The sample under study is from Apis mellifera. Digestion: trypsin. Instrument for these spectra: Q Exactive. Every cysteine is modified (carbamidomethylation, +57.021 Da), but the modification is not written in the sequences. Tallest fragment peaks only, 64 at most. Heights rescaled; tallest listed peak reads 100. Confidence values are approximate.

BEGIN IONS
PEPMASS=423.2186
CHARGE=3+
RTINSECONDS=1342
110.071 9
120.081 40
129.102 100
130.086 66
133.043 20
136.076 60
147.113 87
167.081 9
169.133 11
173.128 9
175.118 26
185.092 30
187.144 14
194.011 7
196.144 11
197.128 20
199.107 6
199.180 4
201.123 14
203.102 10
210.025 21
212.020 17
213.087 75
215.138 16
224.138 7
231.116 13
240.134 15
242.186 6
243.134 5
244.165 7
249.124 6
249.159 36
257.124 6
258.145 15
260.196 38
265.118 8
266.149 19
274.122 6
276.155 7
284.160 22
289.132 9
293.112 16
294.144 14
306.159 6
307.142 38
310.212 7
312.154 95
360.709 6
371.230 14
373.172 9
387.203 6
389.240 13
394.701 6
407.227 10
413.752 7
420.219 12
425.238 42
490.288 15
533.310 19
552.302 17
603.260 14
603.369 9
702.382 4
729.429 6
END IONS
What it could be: {"TEKEDLYEIK": "99%"}
Elemental formula: C56H90N12O21 | Theoretical neutral mass: 1266.6343 Da | Bond coverage: 5 of 9 | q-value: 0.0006 | Protein: NADH dehydrogenase [ubiquinone] 1 beta subcomplex subunit 11, mitochondrial (LOC724719, A0A7M7GXU4) | Protein's organism: Apis mellifera
Matched peaks: 129.102 y1-H2O | 130.086 y1-NH3 | 136.076 imm. Y | 147.113 y1 | 203.102 a2 | 213.087 b2-H2O | 242.186 y2-H2O | 260.196 y2 | 371.230 y3-H2O | 373.172 int KED | 389.240 y3 | 552.302 y4 | 603.260 b5